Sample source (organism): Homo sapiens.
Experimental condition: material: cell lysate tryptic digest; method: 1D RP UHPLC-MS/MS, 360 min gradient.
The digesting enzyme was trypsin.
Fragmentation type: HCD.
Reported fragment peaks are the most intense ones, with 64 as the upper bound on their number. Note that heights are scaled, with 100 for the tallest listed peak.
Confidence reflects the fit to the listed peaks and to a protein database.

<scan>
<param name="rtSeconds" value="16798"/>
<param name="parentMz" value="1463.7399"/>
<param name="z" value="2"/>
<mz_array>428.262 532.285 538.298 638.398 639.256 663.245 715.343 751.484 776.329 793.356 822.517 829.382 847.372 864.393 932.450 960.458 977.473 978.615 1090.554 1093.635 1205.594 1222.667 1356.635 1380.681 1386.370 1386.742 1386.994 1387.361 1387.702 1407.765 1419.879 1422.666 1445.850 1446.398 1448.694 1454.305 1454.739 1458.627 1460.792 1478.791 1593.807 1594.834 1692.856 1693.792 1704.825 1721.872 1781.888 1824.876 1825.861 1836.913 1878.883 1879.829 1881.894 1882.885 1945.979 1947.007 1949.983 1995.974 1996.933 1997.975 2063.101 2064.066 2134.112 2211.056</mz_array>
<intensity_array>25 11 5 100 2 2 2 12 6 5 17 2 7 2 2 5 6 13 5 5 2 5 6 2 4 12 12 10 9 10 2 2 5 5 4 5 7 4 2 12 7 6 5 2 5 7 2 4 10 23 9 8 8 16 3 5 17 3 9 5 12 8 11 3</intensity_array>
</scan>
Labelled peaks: 428.262 (y4+), 638.398 (y6+), 663.245 (b6-NH3+), 751.484 (y7+), 776.329 (b7-NH3+), 793.356 (b7+), 822.517 (y8+), 847.372 (b8-NH3+), 864.393 (b8+), 960.458 (b9-NH3+), 977.473 (b9+), 978.615 (y10+), 1090.554 (b10+), 1093.635 (y11+), 1205.594 (b11+), 1222.667 (y12+), 1407.765 (y14+), 1448.694 (b13+), 1454.739 (parent-H2O++), 1460.792 (y15-H2O+), 1478.791 (y15+), 1593.807 (y16+), 1704.825 (y17-NH3+), 1721.872 (y17+), 1836.913 (y18+), 1949.983 (y19+), 2063.101 (y20+), 2134.112 (y21+)
Best match: MTEFGNLALIDQDAGQEDGVAIPLPGVR (confidence 0.99)
PTMs: none | Molecular formula: C127H204N34O43S | Calculated mass: 2925.4542 Da | Precursor error: +3.8 ppm | Source protein: Periodic tryptophan protein 2 homolog (PWP2, Q15269) | Residues: 663-690 | Measured neutral mass: 2925.465 Da | Stretches of unproven order: M1-L7, G15-Q16, G19-V20, P23-L24, P25-R28